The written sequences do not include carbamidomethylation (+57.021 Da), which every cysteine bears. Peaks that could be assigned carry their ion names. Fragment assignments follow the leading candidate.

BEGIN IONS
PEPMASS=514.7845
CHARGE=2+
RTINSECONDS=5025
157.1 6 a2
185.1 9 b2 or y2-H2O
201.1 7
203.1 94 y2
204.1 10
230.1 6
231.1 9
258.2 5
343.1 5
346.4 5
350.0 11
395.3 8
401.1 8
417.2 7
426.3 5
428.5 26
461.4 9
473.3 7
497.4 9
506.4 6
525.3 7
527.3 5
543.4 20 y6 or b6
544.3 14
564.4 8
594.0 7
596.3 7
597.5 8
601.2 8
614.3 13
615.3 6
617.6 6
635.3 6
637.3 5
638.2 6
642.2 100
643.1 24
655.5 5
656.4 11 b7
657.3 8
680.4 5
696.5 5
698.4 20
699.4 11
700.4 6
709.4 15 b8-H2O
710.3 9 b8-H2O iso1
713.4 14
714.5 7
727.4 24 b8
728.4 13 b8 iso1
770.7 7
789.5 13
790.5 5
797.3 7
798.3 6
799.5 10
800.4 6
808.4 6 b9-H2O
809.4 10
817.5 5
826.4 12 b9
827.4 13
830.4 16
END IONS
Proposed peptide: ALAETGIAVPS [99%]
Mods: none | Elemental formula: C45H77N11O16 | Error: -0.5 ppm | Intensity explained: 28% | Bonds covered: 3 of 10 | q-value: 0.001 | Protein: Arginine/serine-rich coiled-coil protein 2 (RSRC2, Q7L4I2) | Position in protein: 306-316 | Measured neutral mass: 1027.554 Da | Termini: one end was not made by the enzyme | Residues whose order the peaks leave open: A1-I7, P10-S11

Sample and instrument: Material from Homo sapiens was analysed. Conditions of this sample: strain: HEK293 Flp-In T-REx; material: centrosome-nucleus complexes; extract: streptavidin pull-down (BioID). For digestion, trypsin was used. Which instrument and fragmentation? Orbitrap Fusion and CID. MS2 resolution: low (0.5 m/z tolerance).